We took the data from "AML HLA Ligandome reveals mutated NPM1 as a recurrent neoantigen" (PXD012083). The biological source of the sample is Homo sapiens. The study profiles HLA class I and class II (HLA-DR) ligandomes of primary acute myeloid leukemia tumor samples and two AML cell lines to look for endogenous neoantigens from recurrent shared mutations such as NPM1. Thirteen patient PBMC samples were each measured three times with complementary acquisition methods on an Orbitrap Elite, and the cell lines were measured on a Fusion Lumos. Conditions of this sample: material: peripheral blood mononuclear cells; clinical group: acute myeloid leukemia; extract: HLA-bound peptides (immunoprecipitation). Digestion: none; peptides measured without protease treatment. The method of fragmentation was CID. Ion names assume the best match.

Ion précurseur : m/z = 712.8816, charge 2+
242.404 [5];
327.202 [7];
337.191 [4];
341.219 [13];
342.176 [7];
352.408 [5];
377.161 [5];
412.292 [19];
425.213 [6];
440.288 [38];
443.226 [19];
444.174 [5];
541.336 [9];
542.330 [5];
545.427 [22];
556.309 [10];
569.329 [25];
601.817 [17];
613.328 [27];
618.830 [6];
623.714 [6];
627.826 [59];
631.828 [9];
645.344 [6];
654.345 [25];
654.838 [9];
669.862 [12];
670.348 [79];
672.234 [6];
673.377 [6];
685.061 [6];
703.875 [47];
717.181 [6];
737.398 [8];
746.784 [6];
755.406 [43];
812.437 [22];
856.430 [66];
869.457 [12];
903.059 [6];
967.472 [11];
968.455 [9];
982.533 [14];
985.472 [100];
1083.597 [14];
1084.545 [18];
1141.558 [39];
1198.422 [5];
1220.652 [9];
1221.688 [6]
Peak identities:
341.219: b4
342.176: y3
412.292: a5
425.213: y4-H2O
440.288: b5
443.226: y4
541.336: a6
556.309: y5
569.329: b6
601.817: b12-H2O²⁺
613.328: y6
618.830: y12-H2O²⁺
627.826: y12²⁺
645.344: b13-H2O²⁺
654.345: b13²⁺
670.348: y7
703.875: parent-H2O²⁺
737.398: b7-H2O
755.406: b7
812.437: b8
856.430: y8
869.457: b9
967.472: y9-H2O
982.533: b10
985.472: y9
1083.597: b11
1084.545: y10
1141.558: y11
1220.652: b12
Interpretation: GLLGVEWGGLTHSV - 99%
Modifications: none
Theoretical neutral mass: 1423.7460 Da
Precursor error: +1.9 ppm
Backbone bonds with an ion: 12 of 13
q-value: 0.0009
Protein: Apolipoprotein B receptor (APOBR, Q0VD83)
Protein positions: 545-558
Species: Homo sapiens